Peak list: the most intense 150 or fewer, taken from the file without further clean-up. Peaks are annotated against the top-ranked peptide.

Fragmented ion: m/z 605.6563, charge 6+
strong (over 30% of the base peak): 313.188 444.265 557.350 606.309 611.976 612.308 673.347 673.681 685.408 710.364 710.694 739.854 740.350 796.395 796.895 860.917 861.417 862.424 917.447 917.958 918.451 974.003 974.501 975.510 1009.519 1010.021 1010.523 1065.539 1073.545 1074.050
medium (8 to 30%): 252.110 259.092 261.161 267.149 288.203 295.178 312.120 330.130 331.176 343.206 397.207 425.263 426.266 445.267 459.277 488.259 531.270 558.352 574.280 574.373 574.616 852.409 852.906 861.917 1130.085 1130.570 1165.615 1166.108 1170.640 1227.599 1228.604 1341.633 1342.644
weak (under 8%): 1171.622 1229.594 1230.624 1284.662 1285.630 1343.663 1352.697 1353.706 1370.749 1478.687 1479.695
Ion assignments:
mz,ion
288.203,y2
425.263,y3
975.510,y8
488.259,y8(2+)
1227.599,y10
1341.633,y11
1478.687,y12
739.854,y12(2+)
796.395,y13(2+)
531.270,y13(3+)
860.917,y14(2+)
574.280,y14(3+)
917.447,y15(2+)
611.976,y15(3+)
974.003,y16(2+)
1009.519,y17(2+)
673.347,y17(3+)
1073.545,y18(2+)
1130.085,y19(2+)
1165.615,y20(2+)
331.176,b3
444.265,b4
557.350,b5
685.408,b6
343.206,b6(2+)
1170.640,b11
1370.749,b13
852.409,y14-17(2+)
1285.630,y22-18(2+)
1353.706,b13-17
252.110,internal-HN
259.092,internal-EE
312.120,internal-EEA-18
313.188,internal-AIQ
330.130,internal-EEA
445.267,b4 iso1
558.352,b5 iso1
574.616,y14(3+) iso1
612.308,y15(3+) iso1
673.681,y17(3+) iso1
740.350,y12(2+) iso1
796.895,y13(2+) iso1
852.906,y14-17(2+) iso1
861.417,y14(2+) iso1
861.917,y14(2+) iso2
862.424,y14(2+) iso3
974.501,y16(2+) iso1
1010.021,y17(2+) iso1
1010.523,y17(2+) iso2
1074.050,y18(2+) iso1
1166.108,y20(2+) iso1
1228.604,y10 iso1
1342.644,y11 iso1
1479.695,y12 iso1
Putative peptide: KMALIQLGSVEEAIQALIELHNHDLGENHHLR, 0.99
Modifications: none | Calculated monoisotopic mass: 3627.8944 Da | Precursor mass error: -0.1 ppm | Explained intensity: 79% | Bonds covered: 19 of 31 | Residues whose order the peaks leave open: K1-A3, L7-E11, H23-D24, L25-H29, L31-R32

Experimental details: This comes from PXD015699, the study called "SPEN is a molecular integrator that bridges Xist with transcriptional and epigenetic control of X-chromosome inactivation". Biological source: Mus musculus. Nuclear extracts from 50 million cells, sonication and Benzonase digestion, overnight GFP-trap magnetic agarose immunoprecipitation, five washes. Sample conditions: material: nuclear extract; extract: GFP-trap immunoprecipitate. Digestion was done with trypsin. Recorded with HCD fragmentation (instrument: Q Exactive HF-X).